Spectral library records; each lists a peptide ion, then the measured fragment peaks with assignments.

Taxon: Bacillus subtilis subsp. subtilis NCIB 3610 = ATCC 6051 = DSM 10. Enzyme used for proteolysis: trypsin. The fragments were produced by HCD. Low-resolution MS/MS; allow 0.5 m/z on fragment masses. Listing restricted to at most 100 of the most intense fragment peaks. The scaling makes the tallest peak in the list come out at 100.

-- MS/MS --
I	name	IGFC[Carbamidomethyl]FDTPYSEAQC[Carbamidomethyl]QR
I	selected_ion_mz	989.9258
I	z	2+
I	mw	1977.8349
M/Z  rel. int.  annotation
213.22  3
217.20  3
222.08  3
222.99  2
233.14  3
244.05  2
261.03  2
263.03  3
273.11  5
274.13  4
280.04  13
286.28  3
289.07  2
291.18  2
303.20  3  y_2
308.08  17
309.07  2
318.15  10  b_3
319.20  3
330.17  2
331.96  2
335.16  6
342.10  2
348.24  2
364.00  3
365.07  16
374.06  2
377.22  2
387.13  7
395.13  2
405.03  2
410.13  2
415.36  2
421.10  7
422.12  3
423.10  20
432.49  2
433.21  2
445.96  2
450.19  6  a_4
455.25  2
463.15  14  y_3
477.17  2
478.19  7  b_4
479.19  2  b_4 isotope
480.13  2
484.10  4
489.09  3
506.11  4
512.12  3
522.99  2
524.11  4
525.21  3
535.11  2
552.20  3
570.13  6
574.08  3
580.08  2
581.06  3
589.81  2
591.22  11  y_4
597.16  3  a_5
603.11  2
608.14  2
609.19  2
611.25  2
625.06  2
626.06  3
627.08  4
662.28  18  y_5
663.28  3  y_5 isotope
694.13  4
695.18  2
710.10  3
728.09  4
738.55  2
740.19  7  b_6
781.20  2
791.25  9  y_6
813.26  3  a_7
823.11  2
841.25  4  b_7
875.20  3
878.39  16  y_7
879.47  3  y_7 isotope
881.29  3
894.10  2
980.96  4
1041.35  7  y_8
1042.43  2  y_8 isotope
1120.39  2
1121.31  6
1122.45  2
1132.99  2
1137.83  4
1138.55  100  y_9
1139.49  25  y_9 isotope
1140.43  2
1195.41  7
1196.42  2
Match probability: 99%

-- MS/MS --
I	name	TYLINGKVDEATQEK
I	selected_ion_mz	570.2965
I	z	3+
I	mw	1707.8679
M/Z  rel. int.  annotation
205.07  10
223.17  70
224.16  37
225.12  10
226.13  5
227.07  8
228.22  12
233.02  5
237.12  100  a_2
238.09  12
240.20  5
241.12  18
244.16  5
249.20  7
251.18  42
252.15  22
258.08  8  y_2-H2O
262.08  11
265.08  31  b_2
266.03  8
269.18  10
276.17  5  y_2
283.07  13
285.12  5
286.07  5
300.15  6
305.08  6
311.14  8
319.15  21
320.16  18
321.15  5
339.12  7
341.01  6
357.08  9
358.13  6
359.16  5
362.07  9
363.17  8
370.13  11
378.37  11
380.20  8
381.18  7
396.20  7
399.29  7
404.07  5  y_3
432.12  16
433.37  11
434.25  6
439.07  5
441.14  9
456.23  12
457.30  8
468.12  5
471.18  5
472.12  5
479.18  5
480.18  10
481.26  5
496.87  8
498.14  20
505.19  7  y_4
524.36  6  y_9++
526.17  5
531.28  6
532.27  6
533.30  6
538.63  11
542.23  15
552.38  18
553.22  9
561.40  7
576.17  7  y_5
596.67  5
607.24  9
608.33  10
609.48  26
610.24  16
666.09  12
666.74  11  y_12++
706.23  8
707.32  10
708.28  10
714.20  5
716.18  6
722.96  37  y_13++
759.35  5
760.39  8
773.12  21
804.60  8
820.20  20  y_7
821.35  9  y_7 isotope
887.41  7
888.43  26
889.40  40  b_8
890.45  13  b_8 isotope
919.31  15  y_8
920.30  5  y_8 isotope
936.44  38
1001.25  7
1002.60  26
Match probability: 99%